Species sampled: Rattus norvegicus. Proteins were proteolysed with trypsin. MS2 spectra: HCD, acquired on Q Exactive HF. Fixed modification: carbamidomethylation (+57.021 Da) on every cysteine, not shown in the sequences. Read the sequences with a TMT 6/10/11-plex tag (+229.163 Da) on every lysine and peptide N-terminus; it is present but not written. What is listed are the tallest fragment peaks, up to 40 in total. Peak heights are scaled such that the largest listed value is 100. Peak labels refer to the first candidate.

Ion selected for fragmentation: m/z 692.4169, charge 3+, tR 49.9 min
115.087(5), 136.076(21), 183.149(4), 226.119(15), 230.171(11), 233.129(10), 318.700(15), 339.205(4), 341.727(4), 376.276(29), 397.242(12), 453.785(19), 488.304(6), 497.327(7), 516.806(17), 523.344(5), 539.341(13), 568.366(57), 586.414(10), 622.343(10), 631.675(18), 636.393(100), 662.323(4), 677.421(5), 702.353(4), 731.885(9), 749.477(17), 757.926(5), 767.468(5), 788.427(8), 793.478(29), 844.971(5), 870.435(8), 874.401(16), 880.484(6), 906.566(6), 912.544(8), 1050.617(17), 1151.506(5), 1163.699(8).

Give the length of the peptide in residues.
Residue count: 15.

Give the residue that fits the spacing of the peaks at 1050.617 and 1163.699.
A difference of 113.082 is observed; it matches leucine or isoleucine (L/I), residue mass 113.084.

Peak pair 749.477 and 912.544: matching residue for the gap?
The interval measures 163.067 and matches tyrosine (Y), residue mass 163.063.

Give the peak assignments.
376.276,y(1)+ +K
539.341,y(2)+ +Y
636.393,y(3)+ +P
318.700,y(3)++
749.477,y(4)+ +L
912.544,y(5)+ +Y
497.327,b(3)+ +GPL
568.366,b(4)+ +A
793.478,b(6)+ +PQ
906.566,b(7)+ +I
1050.617,b(9)+ +SG
1163.699,b(10)+ +L
226.119,PQ internal
339.205,PQI internal
136.076,Y immonium
230.171,intact tag

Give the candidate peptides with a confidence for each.
GPLAPQISGLYLPYK [0.99]